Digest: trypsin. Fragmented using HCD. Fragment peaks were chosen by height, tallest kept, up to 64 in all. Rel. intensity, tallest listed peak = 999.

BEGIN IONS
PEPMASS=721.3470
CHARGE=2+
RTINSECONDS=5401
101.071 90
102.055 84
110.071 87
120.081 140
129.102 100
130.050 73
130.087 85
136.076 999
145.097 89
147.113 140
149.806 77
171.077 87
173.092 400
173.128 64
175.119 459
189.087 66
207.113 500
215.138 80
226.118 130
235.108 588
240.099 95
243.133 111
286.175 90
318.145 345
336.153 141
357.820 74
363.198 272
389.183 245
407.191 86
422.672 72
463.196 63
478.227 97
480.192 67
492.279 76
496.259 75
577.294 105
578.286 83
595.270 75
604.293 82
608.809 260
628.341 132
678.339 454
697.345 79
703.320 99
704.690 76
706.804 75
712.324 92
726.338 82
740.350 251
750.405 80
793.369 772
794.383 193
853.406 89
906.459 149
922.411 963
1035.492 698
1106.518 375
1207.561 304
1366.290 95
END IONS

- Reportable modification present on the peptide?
  No, none.

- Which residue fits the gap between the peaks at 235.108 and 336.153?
  The spacing of 101.045 matches threonine (T), whose residue mass is 101.048.

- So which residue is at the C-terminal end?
  Arginine, i.e. R.

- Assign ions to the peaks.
  175.119 y1; 363.198 y3; 478.227 y4; 577.294 y5; 678.339 y6; 793.369 y7; 922.411 y8; 1035.492 y9; 1106.518 y10; 1207.561 y11; 604.293 y11++; 235.108 b2; 336.153 b3; 407.191 b4; 318.145 b3-H2O; 389.183 b4-H2O; 207.113 a2; 145.097 internal AT-CO; 171.077 internal TS-H2O; 173.092 internal AT; 189.087 internal TS; 215.138 internal LE-CO; 243.133 internal LE; 286.175 internal TAL; 102.055 Imm-E; 136.076 Imm-Y

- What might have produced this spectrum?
  YATALEDTVDTSR
How sure: high
Lower-ranked matches: nothing close

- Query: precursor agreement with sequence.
  The theoretical m/z is 721.3439, which gives an error of +4.3 ppm.

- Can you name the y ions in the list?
  y1, y3, y4, y5, y6, y7, y8, y9, y10 and y11.

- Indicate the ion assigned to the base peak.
  At m/z 136.076 the ion is Imm-Y, which denotes the immonium ion of tyrosine.

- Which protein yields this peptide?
  Protein ABHD15 (ABHD15, Q6UXT9), residues 295 to 307.